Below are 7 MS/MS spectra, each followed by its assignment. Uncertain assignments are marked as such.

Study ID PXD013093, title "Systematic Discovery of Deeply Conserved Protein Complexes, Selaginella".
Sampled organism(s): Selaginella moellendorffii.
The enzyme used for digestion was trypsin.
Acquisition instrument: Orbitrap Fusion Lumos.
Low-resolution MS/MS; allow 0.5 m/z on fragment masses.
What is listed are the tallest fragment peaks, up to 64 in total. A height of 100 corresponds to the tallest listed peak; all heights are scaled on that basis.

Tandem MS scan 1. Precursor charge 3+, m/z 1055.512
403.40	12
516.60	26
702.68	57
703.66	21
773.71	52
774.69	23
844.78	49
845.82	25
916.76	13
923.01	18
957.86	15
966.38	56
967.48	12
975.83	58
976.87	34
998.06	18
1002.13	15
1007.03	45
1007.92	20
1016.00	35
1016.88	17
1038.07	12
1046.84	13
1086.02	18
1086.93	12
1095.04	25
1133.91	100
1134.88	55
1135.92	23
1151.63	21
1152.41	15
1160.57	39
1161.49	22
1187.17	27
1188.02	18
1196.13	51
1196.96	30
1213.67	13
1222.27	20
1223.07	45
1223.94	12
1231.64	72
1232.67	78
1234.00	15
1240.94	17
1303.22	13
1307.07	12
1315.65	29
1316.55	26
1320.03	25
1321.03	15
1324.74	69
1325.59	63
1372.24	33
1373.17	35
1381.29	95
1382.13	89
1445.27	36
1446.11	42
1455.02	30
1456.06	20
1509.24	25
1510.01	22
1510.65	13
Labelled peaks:
y3 +QQK	403.40
y4 +L	516.60
y5 +W	702.68
y6 +A	773.71
y7 +A	844.78
y8 +M	975.83
y9 +A	1046.84
y10 +S	1133.91
y11 +V	1232.67
y12 +S	1320.03
b17++	923.01
b19++ +SV	1016.00
b22++ +SAM	1160.57
b23++ +A	1196.13
b24++ +A	1231.64
b25++ +W	1324.74
b26++ +L	1381.29
b27++ +Q	1445.27
b18-H2O++ or y8-H2O	957.86
y21++ or b22-H2O++	1151.63
y5 M+1	703.66
y6 M+1	774.69
y7 M+1	845.82
y8 M+1	976.87
y10 M+1	1134.88
y12 M+1	1321.03
Potential peptides:
  SQGLEAEFHELDVSSSQSVSAMAAWLQQK at M+1 (confidence 99%)
Modified residues: none
Calculated monoisotopic mass: 3162.4928 Da
Backbone bonds with an ion: 11 of 28
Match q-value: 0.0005

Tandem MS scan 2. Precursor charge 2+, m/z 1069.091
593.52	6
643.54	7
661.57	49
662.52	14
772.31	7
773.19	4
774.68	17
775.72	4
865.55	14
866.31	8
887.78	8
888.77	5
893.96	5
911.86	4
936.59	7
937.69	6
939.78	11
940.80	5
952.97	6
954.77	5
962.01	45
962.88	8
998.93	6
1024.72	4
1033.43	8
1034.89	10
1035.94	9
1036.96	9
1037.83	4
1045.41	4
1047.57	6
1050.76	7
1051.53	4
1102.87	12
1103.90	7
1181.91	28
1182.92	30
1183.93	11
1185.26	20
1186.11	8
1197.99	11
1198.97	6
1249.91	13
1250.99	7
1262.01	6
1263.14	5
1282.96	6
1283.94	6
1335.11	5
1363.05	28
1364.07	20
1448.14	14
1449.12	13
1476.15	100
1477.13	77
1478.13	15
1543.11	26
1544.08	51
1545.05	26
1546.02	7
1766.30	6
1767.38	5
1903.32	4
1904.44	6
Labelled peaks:
y7	661.57
y8 +L	774.68
y9 +L	887.78
y10 +F	1034.89
y11 +Y	1197.99
y17	1766.30
y18++ +R	962.01
b9	939.78
b10 +Y	1102.87
b11 +F	1249.91
b12 +L	1363.05
b13 +L	1476.15
b18	1903.32
y7-H2O	643.54
y18-H2O	1904.44
a9	911.86
a13	1448.14
y7 M+1	662.52
y8 M+1	775.72
y9 M+1	888.77
b9 M+1	940.80
y10 M+1	1035.94
b10 M+1	1103.90
y11 M+1	1198.97
b11 M+1	1250.99
b12 M+1	1364.07
b13 M+1	1477.13
y17 M+1	1767.38
Potential peptides:
  VDRPVSTAIYFLLPSGSVSK at M+1 (confidence 90%)
Modified residues: none
Calculated monoisotopic mass: 2135.1627 Da
Backbone bonds with an ion: 8 of 19
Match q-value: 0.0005

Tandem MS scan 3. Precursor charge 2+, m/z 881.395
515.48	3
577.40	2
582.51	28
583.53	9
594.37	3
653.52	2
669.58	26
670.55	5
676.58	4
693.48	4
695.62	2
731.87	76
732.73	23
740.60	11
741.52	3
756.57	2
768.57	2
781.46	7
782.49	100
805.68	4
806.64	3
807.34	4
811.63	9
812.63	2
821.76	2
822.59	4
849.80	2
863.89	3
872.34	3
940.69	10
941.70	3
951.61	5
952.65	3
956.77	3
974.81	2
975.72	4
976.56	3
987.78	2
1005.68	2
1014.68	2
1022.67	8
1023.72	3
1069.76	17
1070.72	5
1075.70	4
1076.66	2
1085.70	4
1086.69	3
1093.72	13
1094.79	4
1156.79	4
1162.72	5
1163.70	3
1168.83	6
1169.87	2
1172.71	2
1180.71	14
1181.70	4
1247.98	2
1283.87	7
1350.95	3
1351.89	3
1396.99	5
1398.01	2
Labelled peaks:
y4	582.51
y5 +S	669.58
y6 +A	740.60
y7 +A	811.63
y8 +E	940.69
y9 +E	1069.76
y10 +V	1168.83
y11 +D	1283.87
y12 +L	1396.99
b4	594.37
b5 +V	693.48
b6 +E	822.59
b7 +E	951.61
b8 +A	1022.67
b9 +A	1093.72
b10 +S	1180.71
b9-H2O	1075.70
b10-H2O	1162.72
y4 M+1	583.53
y5 M+1	670.55
y6 M+1	741.52
y7 M+1	812.63
y8 M+1	941.70
b7 M+1	952.65
b8 M+1	1023.72
y9 M+1	1070.72
b9-H2O M+1	1076.66
b9 M+1	1094.79
b10-H2O M+1	1163.70
y10 M+1	1169.87
b10 M+1	1181.70
y12 M+1	1398.01
Potential peptides:
  W[Dioxidation]M[Oxidation]LDVEEAASPYFR (confidence 90%)
Modified residues: dioxidation on W1 and oxidation on M2
Calculated monoisotopic mass: 1760.7716 Da
Backbone bonds with an ion: 9 of 13
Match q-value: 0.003

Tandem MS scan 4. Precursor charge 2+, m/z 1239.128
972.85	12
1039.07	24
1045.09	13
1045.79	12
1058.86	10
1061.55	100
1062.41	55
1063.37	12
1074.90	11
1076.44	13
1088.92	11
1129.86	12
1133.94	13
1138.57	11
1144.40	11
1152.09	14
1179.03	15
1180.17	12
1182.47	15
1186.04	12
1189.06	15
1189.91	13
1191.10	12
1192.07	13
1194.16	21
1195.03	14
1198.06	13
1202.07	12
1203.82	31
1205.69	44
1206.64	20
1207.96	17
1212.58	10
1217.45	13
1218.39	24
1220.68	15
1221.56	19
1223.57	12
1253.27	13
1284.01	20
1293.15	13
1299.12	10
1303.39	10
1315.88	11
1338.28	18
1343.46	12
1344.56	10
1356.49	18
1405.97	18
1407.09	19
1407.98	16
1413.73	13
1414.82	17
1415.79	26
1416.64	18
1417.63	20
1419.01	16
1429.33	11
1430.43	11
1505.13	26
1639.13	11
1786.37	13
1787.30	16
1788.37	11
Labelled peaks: no assignments
Potential peptides: unknown

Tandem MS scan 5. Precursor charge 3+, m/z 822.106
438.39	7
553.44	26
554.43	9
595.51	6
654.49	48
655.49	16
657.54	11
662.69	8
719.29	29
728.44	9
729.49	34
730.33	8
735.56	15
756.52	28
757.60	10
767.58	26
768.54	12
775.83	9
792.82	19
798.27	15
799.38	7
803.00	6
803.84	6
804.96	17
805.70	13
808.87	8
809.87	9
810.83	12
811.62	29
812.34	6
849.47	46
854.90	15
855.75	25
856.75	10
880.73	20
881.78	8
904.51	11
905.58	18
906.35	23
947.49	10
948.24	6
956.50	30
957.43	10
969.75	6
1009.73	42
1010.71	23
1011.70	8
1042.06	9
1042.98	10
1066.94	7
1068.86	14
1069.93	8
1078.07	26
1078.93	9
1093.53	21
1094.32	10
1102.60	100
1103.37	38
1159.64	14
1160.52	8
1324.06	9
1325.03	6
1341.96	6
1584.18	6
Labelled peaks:
y4	438.39
y5 +D	553.44
y6 +T	654.49
y7 +L	767.58
y8 +I	880.73
y9 +E	1009.73
y15++	805.70
y17++ +VV	904.51
y21++	1102.60
b6	657.54
b7 +V	756.52
b8 +V	855.75
b14++	728.44
b16++ +EI	849.47
b17++ +L	906.35
b18++ +T	956.50
b20++ +DG	1042.98
y5 M+1	554.43
y6 M+1	655.49
b7 M+1	757.60
y7 M+1	768.54
b8 M+1	856.75
y8 M+1	881.78
y9 M+1	1010.71
Potential peptides:
  FIPDALVVN[Deamidated]VGDTIEILTDGAYK (confidence 85%)
Modified residues: deamidation on N9
Calculated monoisotopic mass: 2463.2785 Da
Backbone bonds with an ion: 11 of 22

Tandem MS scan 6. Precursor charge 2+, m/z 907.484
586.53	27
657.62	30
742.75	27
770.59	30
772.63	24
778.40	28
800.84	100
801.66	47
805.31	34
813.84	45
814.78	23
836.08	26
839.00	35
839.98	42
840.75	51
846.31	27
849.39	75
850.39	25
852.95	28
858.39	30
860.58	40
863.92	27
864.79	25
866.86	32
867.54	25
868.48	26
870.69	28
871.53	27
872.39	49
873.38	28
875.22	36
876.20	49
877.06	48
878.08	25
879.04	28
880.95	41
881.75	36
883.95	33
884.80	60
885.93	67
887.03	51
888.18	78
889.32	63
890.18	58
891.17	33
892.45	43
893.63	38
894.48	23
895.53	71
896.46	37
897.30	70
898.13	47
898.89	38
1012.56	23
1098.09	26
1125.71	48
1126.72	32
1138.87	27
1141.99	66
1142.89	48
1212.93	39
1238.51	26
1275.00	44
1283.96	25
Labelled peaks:
y5	586.53
y6 +A	657.62
y7 +L	770.59
y10 +NLQ	1125.71
y11 +S	1212.93
y12 +A	1283.96
y10 M+1	1126.72
Potential peptides:
  EGGANTASNLQLAAVLQR at M+1 (confidence 80%)

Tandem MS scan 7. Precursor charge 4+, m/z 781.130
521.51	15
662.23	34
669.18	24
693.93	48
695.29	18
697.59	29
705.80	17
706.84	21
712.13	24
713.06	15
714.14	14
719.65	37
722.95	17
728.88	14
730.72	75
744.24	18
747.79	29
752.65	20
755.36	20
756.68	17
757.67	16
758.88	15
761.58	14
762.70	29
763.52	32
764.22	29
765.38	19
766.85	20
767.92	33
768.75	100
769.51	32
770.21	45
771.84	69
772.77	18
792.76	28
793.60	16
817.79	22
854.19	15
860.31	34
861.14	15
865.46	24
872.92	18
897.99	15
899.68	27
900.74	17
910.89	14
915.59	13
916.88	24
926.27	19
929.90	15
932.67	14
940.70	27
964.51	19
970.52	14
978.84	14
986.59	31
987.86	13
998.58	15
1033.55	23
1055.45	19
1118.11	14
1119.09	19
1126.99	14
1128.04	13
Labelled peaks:
y6	697.59
y7 +A	768.75
y13++	662.23
y14++ +D	719.65
y17++ +EYK	929.90
b10	986.59
b16++	899.68
b19++ +PVD	1055.45
Potential peptides:
  SDVAGIKEADEFEYKDPVDGSVASHQGIR at M+2 (confidence 30%)
  SDVAGIKEADEFEYKDPVDGSVASHQ[Deamidated]GIR at M+1 (confidence 5%)